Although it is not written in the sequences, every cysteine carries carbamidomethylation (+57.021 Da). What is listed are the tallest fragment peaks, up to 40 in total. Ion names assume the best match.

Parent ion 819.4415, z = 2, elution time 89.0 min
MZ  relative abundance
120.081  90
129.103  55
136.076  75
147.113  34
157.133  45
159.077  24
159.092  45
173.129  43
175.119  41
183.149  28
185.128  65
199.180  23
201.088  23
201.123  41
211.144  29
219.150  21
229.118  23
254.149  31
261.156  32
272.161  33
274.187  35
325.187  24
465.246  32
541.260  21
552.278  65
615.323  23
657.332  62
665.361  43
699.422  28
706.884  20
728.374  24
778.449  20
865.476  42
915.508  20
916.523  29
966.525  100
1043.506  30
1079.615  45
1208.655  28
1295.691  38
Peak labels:
y_10 966.525
imm. F 120.081
y_6 552.278
b_2 185.128
y_1-H2O 129.103
y_11 1079.615
a_2 157.133
internal SL-CO 173.129
y_7 665.361
y_9 865.476
internal SL 201.123
y_13 1295.691
y_1 147.113
b_3 272.161
y_5 465.246
y_3 261.156
b_3-H2O 254.149
y_12 1208.655
internal AS 159.077
b_4-H2O 325.187
b_6-H2O 541.260
y_8 778.449
Suggested sequence: LASASEITSLLSGFGGK - confident
Modifications: none | Molecular formula: C72H120N18O25 | Calculated monoisotopic mass: 1636.8672 Da | Precursor mass error: +0.8 ppm | Intensity explained: 62% | Backbone bonds with an ion: 13 of 16 | From protein: RHD3a, RHD3/Sey1 family GTPase involved in the ER-to-Golgi traffic (RHD3a, D8LTX2) | Protein's organism: Ectocarpus siliculosus | Observed mass: 1636.868 Da

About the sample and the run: The sample is from Ectocarpus siliculosus. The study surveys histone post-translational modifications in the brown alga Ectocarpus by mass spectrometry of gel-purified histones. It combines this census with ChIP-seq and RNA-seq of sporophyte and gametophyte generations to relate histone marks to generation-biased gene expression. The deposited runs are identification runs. Experimental condition: strain: Ec32; material: histones from isolated nuclei; extract: acid-extracted histones, SDS-PAGE gel band, protease digest. The protease used was trypsin. The instrument in this experiment was Q Exactive HF-X; ions were fragmented by HCD.